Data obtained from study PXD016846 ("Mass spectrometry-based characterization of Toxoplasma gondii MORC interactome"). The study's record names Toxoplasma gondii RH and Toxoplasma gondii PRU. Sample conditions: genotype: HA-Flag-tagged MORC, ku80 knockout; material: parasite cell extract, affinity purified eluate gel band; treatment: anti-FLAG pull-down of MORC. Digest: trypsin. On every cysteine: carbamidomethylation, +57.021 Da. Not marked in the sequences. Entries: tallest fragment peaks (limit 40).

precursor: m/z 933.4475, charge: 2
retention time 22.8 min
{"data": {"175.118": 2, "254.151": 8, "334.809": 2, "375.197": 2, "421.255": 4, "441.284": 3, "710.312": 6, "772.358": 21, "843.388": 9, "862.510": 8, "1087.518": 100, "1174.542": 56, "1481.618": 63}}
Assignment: ASLICFSPFAPQGDAER (0.90)
Mods: only the fixed ones; Theoretical neutral mass: 1864.8778 Da; Bonds covered: 7 of 16; Neutral mass: 1864.880 Da; Residues whose order the peaks leave open: A1-I4, C5-F6, P8-F9, P11-D14, A15-E16
Ions assigned: 175.118 [y1], 375.197 [y3], 772.358 [y7], 843.388 [y8], 1087.518 [y10], 1174.542 [y11], 1481.618 [y13], 254.151 [b3-H2O]